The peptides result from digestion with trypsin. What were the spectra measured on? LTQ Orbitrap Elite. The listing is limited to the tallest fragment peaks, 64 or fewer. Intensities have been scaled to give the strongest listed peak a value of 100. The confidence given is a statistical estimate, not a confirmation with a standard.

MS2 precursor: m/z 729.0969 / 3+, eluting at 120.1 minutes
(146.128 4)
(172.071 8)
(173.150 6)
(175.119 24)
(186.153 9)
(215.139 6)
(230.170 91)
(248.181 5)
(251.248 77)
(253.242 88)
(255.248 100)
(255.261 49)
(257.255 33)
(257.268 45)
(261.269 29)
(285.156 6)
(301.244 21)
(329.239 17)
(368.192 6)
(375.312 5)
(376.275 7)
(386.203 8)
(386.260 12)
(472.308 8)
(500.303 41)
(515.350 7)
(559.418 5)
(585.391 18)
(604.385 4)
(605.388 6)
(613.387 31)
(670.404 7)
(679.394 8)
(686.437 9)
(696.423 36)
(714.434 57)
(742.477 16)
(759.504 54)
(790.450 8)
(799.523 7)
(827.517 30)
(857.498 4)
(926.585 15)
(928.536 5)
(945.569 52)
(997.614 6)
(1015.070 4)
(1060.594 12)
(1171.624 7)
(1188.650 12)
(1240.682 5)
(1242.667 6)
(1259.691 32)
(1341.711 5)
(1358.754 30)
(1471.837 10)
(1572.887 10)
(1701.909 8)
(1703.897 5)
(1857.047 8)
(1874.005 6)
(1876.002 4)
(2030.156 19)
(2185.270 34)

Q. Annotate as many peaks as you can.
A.
175.119 → y1
759.504 → y4
945.569 → y6
1060.594 → y7
1188.650 → y8
1259.691 → y9
1358.754 → y10
1471.837 → y11
1572.887 → y12
1857.047 → y15
329.239 → b1
386.260 → b2
500.303 → b3
613.387 → b4
714.434 → b5
827.517 → b6
926.585 → b7
515.350 → y2-NH3
742.477 → y4-NH3
857.498 → y5-NH3
928.536 → y6-NH3
1171.624 → y8-NH3
1242.667 → y9-NH3
696.423 → b5-H2O
301.244 → a1
472.308 → a3
585.391 → a4
686.437 → a5
799.523 → a6
2185.270 → parent
172.071 → int. GN
215.139 → int. LT
285.156 → int. GNL
386.203 → int. GNLT
230.170 → tag ion

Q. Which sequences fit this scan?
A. [+229.1629]-VGNLTIVAQDADNLK[+229.1629]R
Estimated confidence: secure, 99%

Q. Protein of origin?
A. Aspartate aminotransferase (A0A3Q2CYL9), residues 302 to 317 (not unique: other genes encoding it, 1).